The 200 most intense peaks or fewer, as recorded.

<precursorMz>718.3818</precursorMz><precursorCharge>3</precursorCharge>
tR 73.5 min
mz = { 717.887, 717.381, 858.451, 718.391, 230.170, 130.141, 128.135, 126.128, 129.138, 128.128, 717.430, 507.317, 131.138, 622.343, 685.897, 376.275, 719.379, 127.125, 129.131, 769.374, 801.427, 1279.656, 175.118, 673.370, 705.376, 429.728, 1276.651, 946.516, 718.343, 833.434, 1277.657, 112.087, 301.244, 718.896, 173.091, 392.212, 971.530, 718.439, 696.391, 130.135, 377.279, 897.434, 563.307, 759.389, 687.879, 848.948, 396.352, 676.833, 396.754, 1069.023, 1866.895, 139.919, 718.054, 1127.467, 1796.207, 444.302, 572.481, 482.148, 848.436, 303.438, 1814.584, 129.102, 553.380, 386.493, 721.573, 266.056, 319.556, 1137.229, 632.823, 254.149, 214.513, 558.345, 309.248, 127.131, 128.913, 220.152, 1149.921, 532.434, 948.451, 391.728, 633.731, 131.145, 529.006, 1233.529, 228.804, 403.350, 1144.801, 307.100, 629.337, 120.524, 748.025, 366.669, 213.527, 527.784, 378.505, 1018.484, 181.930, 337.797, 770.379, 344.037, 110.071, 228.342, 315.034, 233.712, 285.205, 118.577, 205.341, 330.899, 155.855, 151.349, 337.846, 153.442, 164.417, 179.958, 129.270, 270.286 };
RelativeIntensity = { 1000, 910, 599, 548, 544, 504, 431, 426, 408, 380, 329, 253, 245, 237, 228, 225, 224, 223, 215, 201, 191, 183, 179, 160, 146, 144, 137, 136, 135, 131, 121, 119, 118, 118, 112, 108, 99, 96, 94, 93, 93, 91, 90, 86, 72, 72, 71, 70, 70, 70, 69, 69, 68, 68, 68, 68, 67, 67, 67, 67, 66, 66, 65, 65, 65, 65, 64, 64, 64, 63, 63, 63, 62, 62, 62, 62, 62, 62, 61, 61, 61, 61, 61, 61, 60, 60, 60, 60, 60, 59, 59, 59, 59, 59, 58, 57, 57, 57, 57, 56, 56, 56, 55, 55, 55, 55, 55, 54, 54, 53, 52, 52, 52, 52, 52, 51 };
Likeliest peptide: [TMT6plex]-VAGTDQGITALQM[Oxidation]DMK[TMT6plex]
How sure: 99%
Theoretical neutral mass: 2152.1274 Da; Explained intensity: 45%; Backbone bonds with an ion: 10 of 15; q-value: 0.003; Observed mass: 2152.124 Da; Order taken from the database: V1-T4, T9-L11
Peak identities:
376.275,y1 +K[TMT6plex]
507.317,y2 +M
622.343,y3 +D
769.374,y4 +M[Oxidation]
897.434,y5 +Q
558.345,b4
673.370,b5 +D
801.427,b6 +Q
858.451,b7 +G
971.530,b8 +I
705.376,y4-CH4SO
833.434,y5-CH4SO
946.516,y6-CH4SO
301.244,a1
718.391,p+++
230.170,intact tag
126.128,reporter
127.125,reporter
127.131,reporter
128.128,reporter
128.135,reporter
129.131,reporter
129.138,reporter
130.135,reporter
130.141,reporter
131.138,reporter
131.145,reporter
377.279,y1 isotope
770.379,y4 isotope

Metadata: Sample origin: Synechococcus elongatus PCC 7942 = FACHB-805. Recorded for this sample: strain: PCC 7942; time: dawn; extract: soluble supernatant fraction. Protease for the digest: trypsin. Precursors were fragmented using HCD; instrument: Orbitrap Fusion Lumos.